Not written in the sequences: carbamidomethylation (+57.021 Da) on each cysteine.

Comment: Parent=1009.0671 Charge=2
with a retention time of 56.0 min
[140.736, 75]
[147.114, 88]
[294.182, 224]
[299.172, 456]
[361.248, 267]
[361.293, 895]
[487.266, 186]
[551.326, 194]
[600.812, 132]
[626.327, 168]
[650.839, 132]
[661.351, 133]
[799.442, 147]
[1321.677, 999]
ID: LANLGVKPIGAVEEANFFK, probability 90%
PTMs: none; Formula: C94H149N23O26; Calculated mass: 2016.1044 Da; Share of listed intensity explained: 55%; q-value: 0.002; From protein: Nascent polypeptide-associated complex subunit beta (nacB, Q54TR8); Position in protein: 47-65; Species: Dictyostelium discoideum; Observed mass: 2016.120 Da
Matched peaks: {"y1": 147.114, "y2": 294.182, "y5": 626.327, "y12": 1321.677, "y12^2": 661.351, "b3": 299.172, "b6-NH3": 551.326}

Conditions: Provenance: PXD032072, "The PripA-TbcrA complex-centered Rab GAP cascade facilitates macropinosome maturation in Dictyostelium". The sample was taken from Dictyostelium discoideum. Enzyme used for proteolysis: trypsin. MS instrument: Q Exactive | fragmentation: HCD.